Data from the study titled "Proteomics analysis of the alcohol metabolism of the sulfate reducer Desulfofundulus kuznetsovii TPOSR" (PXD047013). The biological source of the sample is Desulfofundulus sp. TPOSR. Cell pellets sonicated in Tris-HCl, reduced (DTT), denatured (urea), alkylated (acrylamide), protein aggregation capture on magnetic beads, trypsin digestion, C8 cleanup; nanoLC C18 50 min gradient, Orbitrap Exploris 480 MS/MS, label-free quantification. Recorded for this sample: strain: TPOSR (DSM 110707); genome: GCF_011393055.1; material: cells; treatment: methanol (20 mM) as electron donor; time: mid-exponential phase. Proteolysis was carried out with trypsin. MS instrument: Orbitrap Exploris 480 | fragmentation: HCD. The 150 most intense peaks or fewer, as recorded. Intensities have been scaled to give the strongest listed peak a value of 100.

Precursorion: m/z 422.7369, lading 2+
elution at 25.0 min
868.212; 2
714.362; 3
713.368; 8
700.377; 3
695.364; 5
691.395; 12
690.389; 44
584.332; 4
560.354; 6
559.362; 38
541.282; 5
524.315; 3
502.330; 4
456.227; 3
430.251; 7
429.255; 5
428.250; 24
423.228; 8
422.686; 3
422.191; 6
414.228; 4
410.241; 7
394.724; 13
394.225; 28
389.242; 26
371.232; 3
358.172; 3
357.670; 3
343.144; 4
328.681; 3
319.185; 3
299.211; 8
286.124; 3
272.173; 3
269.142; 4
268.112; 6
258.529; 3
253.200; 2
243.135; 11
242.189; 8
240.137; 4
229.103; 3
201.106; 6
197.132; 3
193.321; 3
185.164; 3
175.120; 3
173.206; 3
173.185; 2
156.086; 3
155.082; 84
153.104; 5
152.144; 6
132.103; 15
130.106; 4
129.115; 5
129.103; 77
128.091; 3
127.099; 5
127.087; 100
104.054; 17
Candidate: GPMGLKEL
Confidence: firm, 99%
Alternatives: nothing close
Theoretical neutral mass: 843.4524 Da | Cleavages seen: 6 of 7 | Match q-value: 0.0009 | Precursor neutral mass: 843.459 Da
Matched peaks:
  104.05 immonium M
  127.09 a2
  128.09 a2 13C
  132.10 y1
  155.08 b2
  156.09 b2 13C
  201.11 internal-PM-CO
  229.10 internal-PM
  242.19 internal-LK
  243.14 y2-H2O
  268.11 b3-H2O
  286.12 b3
  299.21 internal-GLK
  343.14 b4
  371.23 y3-H2O
  389.24 y3
  394.23 y7++
  394.72 y7++ 13C
  428.25 internal-GLKE
  429.26 internal-GLKE 13C
  430.25 internal-MGLK
  456.23 b5
  502.33 y4
  690.39 y6
  691.40 y6 13C
  695.36 b7-H2O
  713.37 b7